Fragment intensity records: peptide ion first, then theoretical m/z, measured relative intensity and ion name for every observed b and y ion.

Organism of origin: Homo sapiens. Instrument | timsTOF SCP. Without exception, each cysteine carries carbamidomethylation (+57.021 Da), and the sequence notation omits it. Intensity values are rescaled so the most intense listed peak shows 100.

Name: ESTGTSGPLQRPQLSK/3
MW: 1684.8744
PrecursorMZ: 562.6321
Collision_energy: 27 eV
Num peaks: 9
533.822 80 y9++
562.333 45 y10++
572.340 27 y5
605.849 93 y11++
656.373 100 y12++
684.883 47 y13++
728.441 33 y6
735.407 46 y14++
856.500 22 y7

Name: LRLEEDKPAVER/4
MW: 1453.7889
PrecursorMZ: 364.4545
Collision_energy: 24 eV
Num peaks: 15
270.192 29 b2
286.164 62 y5++
304.162 56 y2
350.211 51 y6++
383.277 61 b3
403.230 73 y3
442.745 49 b7++
472.246 25 y8++
474.267 59 y4
512.319 54 b4
571.320 100 y5
699.415 36 y6
756.389 31 b6
814.442 39 y7
884.484 31 b7

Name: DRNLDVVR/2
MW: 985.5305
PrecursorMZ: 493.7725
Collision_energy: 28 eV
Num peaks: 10
272.135 50 b2
373.256 66 y3
386.178 33 b3
488.283 100 y4
499.262 28 b4
601.367 45 y5
614.289 77 b5
713.358 47 b6
715.410 74 y6
812.426 43 b7

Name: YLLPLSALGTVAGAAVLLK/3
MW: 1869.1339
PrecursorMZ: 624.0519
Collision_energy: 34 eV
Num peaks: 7
421.279 9 y9++
614.424 89 y6
671.445 46 y7
740.958 100 y16++
742.482 52 y8
841.551 90 y9
942.598 9 y10

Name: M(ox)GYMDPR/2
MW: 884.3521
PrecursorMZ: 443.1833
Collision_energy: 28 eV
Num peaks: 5
272.172 100 y2
368.127 26 b3
518.239 47 y4
681.302 32 y5
738.324 31 y6